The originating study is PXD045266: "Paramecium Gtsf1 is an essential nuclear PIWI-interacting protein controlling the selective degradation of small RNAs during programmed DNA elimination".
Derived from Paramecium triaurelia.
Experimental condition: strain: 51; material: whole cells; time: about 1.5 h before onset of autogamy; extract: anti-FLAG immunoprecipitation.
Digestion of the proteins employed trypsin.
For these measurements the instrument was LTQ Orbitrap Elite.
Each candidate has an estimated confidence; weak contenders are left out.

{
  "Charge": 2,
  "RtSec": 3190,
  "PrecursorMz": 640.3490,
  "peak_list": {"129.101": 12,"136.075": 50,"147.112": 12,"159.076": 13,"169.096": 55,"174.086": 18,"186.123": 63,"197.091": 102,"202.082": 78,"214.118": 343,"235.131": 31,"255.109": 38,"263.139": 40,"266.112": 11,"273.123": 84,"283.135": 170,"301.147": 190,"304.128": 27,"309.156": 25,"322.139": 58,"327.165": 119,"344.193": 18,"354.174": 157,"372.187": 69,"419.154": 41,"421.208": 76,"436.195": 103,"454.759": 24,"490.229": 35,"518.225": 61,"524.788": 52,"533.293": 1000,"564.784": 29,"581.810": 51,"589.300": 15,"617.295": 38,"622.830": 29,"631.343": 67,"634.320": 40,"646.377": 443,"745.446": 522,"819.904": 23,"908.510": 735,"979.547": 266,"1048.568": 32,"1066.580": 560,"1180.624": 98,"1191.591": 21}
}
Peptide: VNSAYVIPTSTK
Assignment confidence: 99%
Lower-ranked matches: nothing close
Modified residues: none
Elemental formula: C57H94N14O19
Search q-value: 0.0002
Neutral mass: 1278.683 Da
Order not fixed by the main ion series: P8-T11
Peaks accounted for: 147.112 (y1) | 533.293 (y5) | 646.377 (y6) | 745.446 (y7) | 908.510 (y8) | 454.759 (y8++) | 979.547 (y9) | 1066.580 (y10) | 1180.624 (y11) | 214.118 (b2) | 372.187 (b4) | 634.320 (b6) | 129.101 (y1-H2O) | 1048.568 (y10-H2O) | 524.788 (y10-H2O++) | 581.810 (y11-H2O++) | 197.091 (b2-NH3) | 354.174 (b4-H2O) | 518.225 (b5-NH3) | 617.295 (b6-NH3) | 186.123 (a2) | 344.193 (a4) | 631.343 (precursor-H2O++) | 159.076 (int(SA)) | 174.086 (int(NS-CO)) | 202.082 (int(NS)) | 263.139 (int(YV)) | 304.128 (int(SAY-H2O)) | 322.139 (int(SAY)) | 421.208 (int(SAYV)) | 136.075 (immonium Y)